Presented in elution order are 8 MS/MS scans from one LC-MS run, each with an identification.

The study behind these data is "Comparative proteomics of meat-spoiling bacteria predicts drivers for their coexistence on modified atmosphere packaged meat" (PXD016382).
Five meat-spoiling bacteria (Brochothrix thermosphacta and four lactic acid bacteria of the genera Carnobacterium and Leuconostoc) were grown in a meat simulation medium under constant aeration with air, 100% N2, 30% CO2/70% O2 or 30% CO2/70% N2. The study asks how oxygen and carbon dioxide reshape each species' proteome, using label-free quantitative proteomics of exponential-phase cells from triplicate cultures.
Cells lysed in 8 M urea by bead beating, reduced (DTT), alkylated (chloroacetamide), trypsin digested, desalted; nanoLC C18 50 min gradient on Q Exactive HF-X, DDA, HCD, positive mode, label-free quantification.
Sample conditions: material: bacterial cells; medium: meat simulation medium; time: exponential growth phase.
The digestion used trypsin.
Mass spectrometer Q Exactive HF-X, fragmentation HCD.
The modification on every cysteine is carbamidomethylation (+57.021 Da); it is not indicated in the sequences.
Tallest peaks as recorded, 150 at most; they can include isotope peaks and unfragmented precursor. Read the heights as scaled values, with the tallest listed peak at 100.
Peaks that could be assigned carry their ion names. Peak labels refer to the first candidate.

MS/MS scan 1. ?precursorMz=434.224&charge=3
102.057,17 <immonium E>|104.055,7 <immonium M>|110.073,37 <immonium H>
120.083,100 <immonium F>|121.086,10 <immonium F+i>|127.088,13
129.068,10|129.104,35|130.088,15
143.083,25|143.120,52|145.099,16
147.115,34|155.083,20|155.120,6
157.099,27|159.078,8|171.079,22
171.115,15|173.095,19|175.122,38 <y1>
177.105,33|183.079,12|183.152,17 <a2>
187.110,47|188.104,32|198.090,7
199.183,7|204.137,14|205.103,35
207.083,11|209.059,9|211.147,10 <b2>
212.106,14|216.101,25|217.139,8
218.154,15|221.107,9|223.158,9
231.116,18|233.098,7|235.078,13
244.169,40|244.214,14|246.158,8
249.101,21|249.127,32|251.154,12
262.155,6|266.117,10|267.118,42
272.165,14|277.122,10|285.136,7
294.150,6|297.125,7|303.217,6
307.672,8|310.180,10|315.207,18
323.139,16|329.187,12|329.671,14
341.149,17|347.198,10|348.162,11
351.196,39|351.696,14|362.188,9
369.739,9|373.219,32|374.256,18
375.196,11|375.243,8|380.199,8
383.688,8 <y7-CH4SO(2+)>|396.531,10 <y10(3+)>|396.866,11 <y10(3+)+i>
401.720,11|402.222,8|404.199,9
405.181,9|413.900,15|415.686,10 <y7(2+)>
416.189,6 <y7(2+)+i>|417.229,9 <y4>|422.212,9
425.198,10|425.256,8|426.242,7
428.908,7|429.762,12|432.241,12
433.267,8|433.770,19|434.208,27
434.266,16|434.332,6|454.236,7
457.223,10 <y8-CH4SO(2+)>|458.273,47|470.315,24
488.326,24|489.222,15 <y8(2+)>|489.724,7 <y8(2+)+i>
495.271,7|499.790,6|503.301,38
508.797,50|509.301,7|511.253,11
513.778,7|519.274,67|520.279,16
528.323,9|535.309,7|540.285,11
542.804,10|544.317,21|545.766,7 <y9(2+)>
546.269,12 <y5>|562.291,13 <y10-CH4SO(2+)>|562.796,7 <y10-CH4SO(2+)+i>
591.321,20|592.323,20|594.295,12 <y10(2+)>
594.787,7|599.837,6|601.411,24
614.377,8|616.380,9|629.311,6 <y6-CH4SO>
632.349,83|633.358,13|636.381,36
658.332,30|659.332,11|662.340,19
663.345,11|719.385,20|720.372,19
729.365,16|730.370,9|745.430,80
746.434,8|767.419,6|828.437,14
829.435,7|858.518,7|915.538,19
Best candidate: IPIFHM(+15.99)EAGNR
Match confidence: 90%
Could also be: none in contention
Probable co-eluting peptide: NTATGILEEAKR, 3+, precursor 434.91. Ions: b2 (216.101) | y2 (303.217) | y3 (374.256) | y4 (503.301) | y6 (745.430) | y7 (858.518) | y8 (915.538)

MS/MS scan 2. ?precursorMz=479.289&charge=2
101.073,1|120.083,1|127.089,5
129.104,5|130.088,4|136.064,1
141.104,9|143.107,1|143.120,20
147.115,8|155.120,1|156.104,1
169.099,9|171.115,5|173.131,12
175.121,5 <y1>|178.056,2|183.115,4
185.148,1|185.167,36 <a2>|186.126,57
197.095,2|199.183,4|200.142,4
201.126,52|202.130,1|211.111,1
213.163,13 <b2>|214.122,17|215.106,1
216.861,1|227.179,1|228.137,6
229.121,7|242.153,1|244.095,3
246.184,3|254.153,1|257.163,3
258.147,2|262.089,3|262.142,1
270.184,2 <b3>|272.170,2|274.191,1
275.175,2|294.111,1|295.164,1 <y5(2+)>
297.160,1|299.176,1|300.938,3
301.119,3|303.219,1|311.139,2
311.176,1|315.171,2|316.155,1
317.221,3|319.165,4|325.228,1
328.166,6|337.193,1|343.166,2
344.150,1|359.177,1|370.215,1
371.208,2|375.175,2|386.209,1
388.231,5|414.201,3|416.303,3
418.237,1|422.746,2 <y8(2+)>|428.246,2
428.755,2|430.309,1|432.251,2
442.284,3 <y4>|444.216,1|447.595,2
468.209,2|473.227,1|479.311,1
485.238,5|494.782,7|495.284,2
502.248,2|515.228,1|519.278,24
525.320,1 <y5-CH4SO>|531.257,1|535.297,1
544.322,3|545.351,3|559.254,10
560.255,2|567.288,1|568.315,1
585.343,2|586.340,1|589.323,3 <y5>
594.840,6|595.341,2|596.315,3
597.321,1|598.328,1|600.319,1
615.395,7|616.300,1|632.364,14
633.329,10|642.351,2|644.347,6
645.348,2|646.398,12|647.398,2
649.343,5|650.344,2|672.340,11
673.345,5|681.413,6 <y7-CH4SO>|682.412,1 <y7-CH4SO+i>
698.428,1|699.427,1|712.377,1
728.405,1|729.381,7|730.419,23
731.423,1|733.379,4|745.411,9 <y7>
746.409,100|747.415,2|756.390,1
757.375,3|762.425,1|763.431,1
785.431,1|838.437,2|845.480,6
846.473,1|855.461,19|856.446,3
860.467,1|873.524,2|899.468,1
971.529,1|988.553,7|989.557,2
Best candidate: IVGVM(+15.99)GIPR
Match confidence: 90%
Could also be: none in contention
Probable co-eluting peptide: DRETGLLNM(+15.99)IQK, 3+, precursor 478.59. Ions: y1 (147.115) | y2 (275.175) | y4 (535.297) | b5 (559.254) | y5 (649.343) | b6 (672.340) | y6 (762.425) | b7 (785.431) | b8 (899.468)

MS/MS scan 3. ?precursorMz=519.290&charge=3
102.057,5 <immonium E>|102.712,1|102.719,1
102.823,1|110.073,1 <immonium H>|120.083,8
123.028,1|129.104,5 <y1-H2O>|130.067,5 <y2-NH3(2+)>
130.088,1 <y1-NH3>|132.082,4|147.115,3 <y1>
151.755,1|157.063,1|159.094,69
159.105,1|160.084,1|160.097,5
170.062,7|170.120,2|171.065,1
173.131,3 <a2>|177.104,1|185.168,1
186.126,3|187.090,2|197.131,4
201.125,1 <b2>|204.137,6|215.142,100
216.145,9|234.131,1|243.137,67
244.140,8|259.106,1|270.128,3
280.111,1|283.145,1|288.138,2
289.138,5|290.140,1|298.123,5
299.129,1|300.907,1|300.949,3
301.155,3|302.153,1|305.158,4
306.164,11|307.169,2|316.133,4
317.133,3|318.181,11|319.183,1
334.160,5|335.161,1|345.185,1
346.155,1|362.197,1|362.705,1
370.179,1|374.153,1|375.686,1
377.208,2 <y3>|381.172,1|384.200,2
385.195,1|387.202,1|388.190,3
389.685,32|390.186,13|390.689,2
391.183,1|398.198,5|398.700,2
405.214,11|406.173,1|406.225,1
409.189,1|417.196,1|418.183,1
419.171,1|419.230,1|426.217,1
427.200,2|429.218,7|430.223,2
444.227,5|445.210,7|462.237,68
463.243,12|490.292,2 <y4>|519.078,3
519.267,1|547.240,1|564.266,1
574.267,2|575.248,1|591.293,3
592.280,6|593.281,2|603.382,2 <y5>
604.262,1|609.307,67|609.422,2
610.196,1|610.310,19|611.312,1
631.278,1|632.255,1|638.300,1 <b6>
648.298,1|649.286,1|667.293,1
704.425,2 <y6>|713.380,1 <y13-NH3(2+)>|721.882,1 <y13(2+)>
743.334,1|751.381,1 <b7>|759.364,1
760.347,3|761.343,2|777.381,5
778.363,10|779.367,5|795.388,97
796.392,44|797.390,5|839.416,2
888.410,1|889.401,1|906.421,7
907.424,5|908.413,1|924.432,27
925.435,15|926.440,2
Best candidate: LSNHEGLTTLLTEK
Match confidence: 90%
Could also be: none in contention
Probable co-eluting peptide: IEWFGSNGK, 2+, precursor 519.26. Ions: y2 (204.137) | b2 (243.137) | y3 (318.181) | y4 (405.214) | b3 (429.218) | y5 (462.237) | y6 (609.307) | y7 (795.388) | y8 (924.432)

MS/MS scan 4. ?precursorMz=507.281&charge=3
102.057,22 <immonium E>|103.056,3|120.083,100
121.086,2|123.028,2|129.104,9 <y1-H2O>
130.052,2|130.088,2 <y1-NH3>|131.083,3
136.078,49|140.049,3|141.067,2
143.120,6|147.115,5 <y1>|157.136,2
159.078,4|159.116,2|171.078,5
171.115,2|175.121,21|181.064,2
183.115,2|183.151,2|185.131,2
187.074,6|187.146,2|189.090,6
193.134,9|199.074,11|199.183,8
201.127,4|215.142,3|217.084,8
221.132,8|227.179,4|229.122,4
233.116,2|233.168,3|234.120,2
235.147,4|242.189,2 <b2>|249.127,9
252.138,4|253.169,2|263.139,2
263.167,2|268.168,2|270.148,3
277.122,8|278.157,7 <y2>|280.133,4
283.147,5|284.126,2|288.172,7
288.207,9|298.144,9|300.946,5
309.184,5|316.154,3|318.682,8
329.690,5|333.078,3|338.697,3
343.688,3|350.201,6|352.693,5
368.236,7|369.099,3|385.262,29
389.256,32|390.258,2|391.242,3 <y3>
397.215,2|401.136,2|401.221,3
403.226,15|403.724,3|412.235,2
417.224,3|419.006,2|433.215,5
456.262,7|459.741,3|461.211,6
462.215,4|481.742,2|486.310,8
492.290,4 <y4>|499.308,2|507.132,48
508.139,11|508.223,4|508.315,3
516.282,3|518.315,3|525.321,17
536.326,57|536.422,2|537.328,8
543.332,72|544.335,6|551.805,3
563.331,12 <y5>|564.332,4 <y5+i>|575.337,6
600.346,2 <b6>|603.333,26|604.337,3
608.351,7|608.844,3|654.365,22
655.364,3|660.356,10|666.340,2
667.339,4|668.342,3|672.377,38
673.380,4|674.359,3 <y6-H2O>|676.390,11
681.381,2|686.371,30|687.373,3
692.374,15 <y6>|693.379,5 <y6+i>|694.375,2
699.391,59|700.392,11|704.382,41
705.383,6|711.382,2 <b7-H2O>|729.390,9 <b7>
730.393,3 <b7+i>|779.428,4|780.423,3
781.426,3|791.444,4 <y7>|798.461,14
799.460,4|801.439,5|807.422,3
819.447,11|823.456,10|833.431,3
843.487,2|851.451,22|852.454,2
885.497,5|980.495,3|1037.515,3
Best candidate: LKDSVGEVEATLMK
Match confidence: 90%
Could also be: none in contention
Probable co-eluting peptide: IRDAFTFEGTPIR, 3+, precursor 508.28. Ions: y1 (175.121) | y2 (288.207) | y3 (385.262) | b4 (456.262) | y4 (486.310) | y5 (543.332) | b5 (603.333) | y6 (672.377) | b6 (704.382) | y7 (819.447) | b7 (851.451) | b8 (980.495) | b9 (1037.515)

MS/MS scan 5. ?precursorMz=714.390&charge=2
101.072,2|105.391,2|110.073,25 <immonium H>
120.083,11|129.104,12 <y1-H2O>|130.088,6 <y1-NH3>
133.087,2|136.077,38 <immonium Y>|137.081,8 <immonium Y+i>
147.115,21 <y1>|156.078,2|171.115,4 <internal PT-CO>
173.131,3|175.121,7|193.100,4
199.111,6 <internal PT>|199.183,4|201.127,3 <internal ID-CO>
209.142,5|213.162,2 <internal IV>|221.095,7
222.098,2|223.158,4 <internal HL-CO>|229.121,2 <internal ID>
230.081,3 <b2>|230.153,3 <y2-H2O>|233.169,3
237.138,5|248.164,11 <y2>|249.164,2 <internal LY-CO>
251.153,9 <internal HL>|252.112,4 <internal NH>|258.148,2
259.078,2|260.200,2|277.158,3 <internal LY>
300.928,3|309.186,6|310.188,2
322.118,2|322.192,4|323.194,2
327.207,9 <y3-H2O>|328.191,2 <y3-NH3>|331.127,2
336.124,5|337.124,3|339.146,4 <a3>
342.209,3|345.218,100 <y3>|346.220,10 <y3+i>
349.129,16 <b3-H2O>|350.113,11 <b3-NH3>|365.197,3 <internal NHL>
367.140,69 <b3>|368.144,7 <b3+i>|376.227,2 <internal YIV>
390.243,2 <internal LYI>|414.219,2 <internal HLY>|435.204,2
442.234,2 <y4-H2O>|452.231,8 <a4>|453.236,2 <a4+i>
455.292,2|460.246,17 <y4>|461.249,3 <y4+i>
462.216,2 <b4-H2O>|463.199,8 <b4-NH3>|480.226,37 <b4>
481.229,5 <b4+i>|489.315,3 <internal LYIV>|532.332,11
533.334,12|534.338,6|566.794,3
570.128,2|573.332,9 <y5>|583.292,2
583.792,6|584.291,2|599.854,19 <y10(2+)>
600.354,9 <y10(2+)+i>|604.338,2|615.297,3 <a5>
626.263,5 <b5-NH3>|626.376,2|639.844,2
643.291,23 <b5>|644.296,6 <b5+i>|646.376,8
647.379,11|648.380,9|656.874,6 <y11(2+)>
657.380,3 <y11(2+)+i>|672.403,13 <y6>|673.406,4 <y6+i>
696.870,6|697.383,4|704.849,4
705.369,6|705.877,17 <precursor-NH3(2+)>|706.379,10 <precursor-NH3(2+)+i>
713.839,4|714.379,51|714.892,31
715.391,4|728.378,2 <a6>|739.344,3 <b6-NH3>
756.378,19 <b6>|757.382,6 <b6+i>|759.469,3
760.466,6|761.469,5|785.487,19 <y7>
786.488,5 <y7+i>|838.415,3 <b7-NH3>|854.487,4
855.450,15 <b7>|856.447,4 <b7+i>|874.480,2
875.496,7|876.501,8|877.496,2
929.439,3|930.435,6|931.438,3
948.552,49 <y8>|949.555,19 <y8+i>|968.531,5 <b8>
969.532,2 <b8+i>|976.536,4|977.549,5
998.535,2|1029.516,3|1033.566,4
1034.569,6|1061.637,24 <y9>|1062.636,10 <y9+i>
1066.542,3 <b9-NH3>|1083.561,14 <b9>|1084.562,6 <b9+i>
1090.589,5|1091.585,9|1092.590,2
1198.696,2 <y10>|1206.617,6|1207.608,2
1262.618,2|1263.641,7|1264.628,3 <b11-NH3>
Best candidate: DNHLYIVIDPTK
Match confidence: 99%
Could also be: none in contention

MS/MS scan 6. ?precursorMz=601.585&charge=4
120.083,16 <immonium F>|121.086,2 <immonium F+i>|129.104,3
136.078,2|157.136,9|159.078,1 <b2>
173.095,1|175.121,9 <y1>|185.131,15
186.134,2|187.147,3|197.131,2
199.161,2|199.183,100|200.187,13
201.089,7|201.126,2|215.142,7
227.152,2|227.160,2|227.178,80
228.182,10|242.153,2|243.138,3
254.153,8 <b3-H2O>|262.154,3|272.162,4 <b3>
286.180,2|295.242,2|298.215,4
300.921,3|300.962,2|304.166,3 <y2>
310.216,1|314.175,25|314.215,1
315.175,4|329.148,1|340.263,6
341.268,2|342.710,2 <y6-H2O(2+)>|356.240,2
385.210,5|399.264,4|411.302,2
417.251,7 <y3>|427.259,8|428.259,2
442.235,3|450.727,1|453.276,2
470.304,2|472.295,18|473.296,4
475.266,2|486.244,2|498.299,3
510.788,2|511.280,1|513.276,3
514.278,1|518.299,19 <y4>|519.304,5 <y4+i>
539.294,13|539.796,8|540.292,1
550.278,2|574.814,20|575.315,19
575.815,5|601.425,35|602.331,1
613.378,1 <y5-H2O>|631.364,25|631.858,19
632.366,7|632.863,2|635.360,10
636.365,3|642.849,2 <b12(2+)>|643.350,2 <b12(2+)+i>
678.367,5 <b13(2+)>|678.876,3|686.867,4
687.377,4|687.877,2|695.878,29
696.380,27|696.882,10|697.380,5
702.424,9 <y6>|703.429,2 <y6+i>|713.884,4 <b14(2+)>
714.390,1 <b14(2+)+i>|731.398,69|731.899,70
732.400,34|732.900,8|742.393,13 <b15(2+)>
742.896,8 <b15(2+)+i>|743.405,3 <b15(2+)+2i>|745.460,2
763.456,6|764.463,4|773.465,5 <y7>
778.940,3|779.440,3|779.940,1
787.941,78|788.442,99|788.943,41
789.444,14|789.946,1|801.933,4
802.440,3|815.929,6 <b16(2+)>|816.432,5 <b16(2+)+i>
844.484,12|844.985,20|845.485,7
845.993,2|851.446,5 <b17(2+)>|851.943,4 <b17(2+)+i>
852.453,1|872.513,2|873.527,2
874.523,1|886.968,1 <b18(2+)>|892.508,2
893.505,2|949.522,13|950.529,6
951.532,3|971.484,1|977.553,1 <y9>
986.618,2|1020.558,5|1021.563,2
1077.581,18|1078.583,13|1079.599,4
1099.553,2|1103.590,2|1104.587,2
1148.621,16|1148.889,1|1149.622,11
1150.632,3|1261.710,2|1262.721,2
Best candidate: ASLLPIHAHTENAAGFAALTLER
Match confidence: 90%
Could also be: none in contention
Probable co-eluting peptide: ILIAEIAGAGEKYPLSR, 3+, precursor 601.02. Ions: b2 (227.178) | y2 (262.154) | b3 (340.263) | b4 (411.302) | y4 (472.295) | y5 (635.360) | y6 (763.456) | y8 (949.522) | y9 (1020.558) | y10 (1077.581) | y11 (1148.621) | y12 (1261.710)

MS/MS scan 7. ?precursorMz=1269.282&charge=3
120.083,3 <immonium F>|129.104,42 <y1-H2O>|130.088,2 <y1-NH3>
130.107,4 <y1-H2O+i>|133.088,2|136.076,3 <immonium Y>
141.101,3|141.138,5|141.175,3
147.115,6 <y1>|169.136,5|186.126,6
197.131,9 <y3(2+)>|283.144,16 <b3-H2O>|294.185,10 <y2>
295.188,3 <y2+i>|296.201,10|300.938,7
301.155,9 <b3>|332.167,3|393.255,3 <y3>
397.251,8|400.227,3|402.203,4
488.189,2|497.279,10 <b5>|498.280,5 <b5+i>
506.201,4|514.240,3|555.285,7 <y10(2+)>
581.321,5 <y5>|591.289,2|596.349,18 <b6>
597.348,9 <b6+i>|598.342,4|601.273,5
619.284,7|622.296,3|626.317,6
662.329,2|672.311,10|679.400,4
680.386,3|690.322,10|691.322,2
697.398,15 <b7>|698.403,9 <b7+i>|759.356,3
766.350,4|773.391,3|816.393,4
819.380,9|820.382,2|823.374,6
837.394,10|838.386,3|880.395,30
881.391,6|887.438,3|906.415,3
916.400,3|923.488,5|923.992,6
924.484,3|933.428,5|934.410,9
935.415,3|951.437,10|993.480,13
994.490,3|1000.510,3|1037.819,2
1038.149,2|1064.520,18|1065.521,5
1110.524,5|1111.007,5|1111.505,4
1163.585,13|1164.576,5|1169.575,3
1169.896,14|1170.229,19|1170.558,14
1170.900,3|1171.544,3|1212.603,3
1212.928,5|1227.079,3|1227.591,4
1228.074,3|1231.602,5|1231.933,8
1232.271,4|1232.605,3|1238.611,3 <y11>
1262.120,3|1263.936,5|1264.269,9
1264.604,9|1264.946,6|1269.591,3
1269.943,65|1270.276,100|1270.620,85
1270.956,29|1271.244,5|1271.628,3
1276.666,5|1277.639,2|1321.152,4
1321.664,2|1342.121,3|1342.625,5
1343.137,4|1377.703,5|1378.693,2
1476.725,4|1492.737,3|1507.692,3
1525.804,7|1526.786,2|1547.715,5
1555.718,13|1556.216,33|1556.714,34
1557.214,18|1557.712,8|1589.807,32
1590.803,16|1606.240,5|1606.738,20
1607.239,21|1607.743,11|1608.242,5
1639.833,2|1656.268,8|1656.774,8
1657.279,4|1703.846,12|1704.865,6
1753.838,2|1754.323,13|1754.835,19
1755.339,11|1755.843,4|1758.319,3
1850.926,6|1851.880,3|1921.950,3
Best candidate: DGKPVVTPSQDMVLGNYYLTMEEEGREGEGMVFK
Match confidence: 90%
Could also be: none in contention

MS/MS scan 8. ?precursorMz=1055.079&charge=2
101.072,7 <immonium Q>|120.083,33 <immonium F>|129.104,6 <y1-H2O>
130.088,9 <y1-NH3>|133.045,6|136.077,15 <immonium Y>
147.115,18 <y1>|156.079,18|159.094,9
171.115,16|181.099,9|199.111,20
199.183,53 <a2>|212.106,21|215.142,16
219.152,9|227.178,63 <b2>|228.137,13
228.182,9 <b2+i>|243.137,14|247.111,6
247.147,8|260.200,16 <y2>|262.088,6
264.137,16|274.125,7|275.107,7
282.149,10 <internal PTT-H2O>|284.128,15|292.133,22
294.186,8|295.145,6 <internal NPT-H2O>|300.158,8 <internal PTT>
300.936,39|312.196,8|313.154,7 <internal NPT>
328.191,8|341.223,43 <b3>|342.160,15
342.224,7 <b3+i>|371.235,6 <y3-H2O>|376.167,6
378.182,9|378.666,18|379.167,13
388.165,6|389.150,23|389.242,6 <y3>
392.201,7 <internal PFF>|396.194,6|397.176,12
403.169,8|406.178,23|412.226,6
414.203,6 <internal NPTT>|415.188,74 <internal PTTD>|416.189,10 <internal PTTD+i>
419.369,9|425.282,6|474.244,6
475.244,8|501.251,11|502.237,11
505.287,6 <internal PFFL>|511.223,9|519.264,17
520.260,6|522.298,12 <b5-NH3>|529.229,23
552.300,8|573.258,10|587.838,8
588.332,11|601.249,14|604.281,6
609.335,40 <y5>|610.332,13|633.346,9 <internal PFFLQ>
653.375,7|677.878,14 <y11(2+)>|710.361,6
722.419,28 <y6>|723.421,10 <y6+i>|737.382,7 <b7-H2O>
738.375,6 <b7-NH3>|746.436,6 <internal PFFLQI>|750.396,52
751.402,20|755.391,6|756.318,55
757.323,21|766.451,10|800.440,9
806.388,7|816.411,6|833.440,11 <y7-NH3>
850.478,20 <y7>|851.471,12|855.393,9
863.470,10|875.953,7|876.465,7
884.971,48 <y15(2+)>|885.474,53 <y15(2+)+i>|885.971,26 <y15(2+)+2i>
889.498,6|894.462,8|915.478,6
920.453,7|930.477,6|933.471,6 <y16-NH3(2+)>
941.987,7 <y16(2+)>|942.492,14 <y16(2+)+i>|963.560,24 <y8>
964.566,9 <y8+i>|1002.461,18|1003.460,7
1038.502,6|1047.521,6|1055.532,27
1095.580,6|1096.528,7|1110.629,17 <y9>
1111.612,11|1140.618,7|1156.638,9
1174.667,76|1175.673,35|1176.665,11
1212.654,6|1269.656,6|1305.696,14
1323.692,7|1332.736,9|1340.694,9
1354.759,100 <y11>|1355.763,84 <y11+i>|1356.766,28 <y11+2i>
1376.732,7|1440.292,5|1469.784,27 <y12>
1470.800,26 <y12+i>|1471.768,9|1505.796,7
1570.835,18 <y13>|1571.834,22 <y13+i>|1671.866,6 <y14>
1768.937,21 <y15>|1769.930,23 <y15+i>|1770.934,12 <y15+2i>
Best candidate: LLNPTTDPFFLQIGYELK
Match confidence: 99%
Could also be: none in contention